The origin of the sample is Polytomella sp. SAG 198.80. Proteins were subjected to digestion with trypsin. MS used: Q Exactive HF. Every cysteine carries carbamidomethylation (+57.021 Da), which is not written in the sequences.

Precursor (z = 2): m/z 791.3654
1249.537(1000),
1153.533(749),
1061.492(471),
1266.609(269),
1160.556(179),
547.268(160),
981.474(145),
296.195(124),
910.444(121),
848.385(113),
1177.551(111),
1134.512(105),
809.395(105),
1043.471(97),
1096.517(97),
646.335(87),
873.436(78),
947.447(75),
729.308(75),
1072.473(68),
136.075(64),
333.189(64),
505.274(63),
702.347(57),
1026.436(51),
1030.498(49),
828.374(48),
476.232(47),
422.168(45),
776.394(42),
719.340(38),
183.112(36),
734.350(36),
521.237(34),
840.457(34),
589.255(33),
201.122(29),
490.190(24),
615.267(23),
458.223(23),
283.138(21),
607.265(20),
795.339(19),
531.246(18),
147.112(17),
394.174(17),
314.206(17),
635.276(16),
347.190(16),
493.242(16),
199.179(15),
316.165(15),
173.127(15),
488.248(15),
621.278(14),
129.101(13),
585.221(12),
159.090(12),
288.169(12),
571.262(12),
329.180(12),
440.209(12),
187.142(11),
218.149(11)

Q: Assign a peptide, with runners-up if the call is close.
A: [Gln->pyro-Glu]-QFYVNVERDDWK
Certainty: very high, 99%

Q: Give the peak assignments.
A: 129.101 (y1-H2O+) | 136.075 (imm. Y) | 147.112 (y1+) | 159.090 (imm. W) | 316.165 (y2-NH3+) | 333.189 (y2+) | 394.174 (a3+) | 422.168 (b3+) | 493.242 (a4+) | 521.237 (b4+) | 531.246 (y8++) | 635.276 (b5+) | 719.340 (y5+) | 734.350 (b6+) | 848.385 (y6+) | 947.447 (y7+) | 1043.471 (y8-H2O+) | 1061.492 (y8+) | 1134.512 (b9+) | 1160.556 (y9+) | 1249.537 (b10+)
Looks chimeric with: VTLLGDATYVAEEAK (2+, m/z 790.41): 201.122 (b2+) | 218.149 (y2+) | 314.206 (b3+) | 347.190 (y3+) | 476.232 (y4+) | 547.268 (y5+) | 646.335 (y6+) | 809.395 (y7+) | 910.444 (y8+) | 981.474 (y9+) | 1153.533 (y11+) | 1266.609 (y12+)